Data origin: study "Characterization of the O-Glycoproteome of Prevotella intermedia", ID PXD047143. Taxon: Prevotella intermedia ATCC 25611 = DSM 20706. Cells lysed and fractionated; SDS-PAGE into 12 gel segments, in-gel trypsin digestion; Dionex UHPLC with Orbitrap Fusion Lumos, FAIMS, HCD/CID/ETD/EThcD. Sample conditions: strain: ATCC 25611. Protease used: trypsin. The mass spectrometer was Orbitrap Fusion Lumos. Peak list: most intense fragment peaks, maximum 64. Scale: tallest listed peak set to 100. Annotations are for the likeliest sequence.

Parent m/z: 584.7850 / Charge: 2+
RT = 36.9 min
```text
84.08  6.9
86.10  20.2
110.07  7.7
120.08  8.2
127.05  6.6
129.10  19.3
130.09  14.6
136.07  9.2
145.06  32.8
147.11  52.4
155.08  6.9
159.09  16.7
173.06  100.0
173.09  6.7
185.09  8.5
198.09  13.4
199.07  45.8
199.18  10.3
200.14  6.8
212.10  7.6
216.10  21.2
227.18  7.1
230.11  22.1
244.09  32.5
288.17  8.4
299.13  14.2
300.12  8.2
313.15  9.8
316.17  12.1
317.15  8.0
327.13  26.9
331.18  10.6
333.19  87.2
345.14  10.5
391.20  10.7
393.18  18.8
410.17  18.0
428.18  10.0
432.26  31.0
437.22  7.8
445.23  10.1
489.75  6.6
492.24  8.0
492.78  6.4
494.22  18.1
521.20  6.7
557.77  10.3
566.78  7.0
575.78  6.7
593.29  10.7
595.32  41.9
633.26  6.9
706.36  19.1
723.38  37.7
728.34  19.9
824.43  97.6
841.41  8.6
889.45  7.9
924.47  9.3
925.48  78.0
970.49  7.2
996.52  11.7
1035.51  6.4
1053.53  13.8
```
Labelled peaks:
immonium K-NH3	84.08
y1-H2O	129.10
y1-NH3	130.09
immonium Y	136.07
a2	145.06
y1	147.11
int AT-H2O	155.08
immonium W	159.09
b2	173.06
int AT	173.09
int TQ-H2O	212.10
a3	216.10
int TQ	230.11
b3	244.09
y2-NH3	316.17
a4	317.15
b4-H2O	327.13
y2	333.19
b4	345.14
int QYV	391.20
int TQY	393.18
b5-H2O	428.18
y3	432.26
y8-H2O++	489.75
int TQYV	492.24
int TTQY	494.22
precursor-H2O++	575.78
y4	595.32
y5-NH3	706.36
y5	723.38
y6	824.43
y7	925.48
y8	996.52
y9	1053.53
Candidate peptides:
1) N[Deamidated]GATTQYVWK: almost certain, 99%
Modified residues: deamidation on N1; Chemical formula: C53H77N13O17; Matched intensity: 73%; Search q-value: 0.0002; Neutral mass: 1167.555 Da